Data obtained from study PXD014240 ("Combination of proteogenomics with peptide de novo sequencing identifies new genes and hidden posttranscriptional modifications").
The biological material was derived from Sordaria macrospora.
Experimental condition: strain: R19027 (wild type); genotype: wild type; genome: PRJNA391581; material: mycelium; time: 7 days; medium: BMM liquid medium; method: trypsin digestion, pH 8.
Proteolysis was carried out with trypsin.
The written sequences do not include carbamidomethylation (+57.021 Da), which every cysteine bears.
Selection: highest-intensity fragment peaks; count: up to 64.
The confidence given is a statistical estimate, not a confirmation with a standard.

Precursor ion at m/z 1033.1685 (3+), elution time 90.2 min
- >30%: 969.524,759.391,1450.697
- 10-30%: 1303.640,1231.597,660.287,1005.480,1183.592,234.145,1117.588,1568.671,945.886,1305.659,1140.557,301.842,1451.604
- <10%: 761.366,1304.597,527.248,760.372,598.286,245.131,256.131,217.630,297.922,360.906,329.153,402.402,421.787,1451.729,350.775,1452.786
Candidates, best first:
- KQSASFFGTSVYFPASEM[Oxidation]FPLPADLESK: low
Observed mass: 3096.484 Da
Fragment annotation: 234.15 y2 +SK; 759.39 y7; 969.52 y9 +PL; 1140.56 b11; 1303.64 b12 +Y; 1450.70 b13 +F; 256.13 PAS internal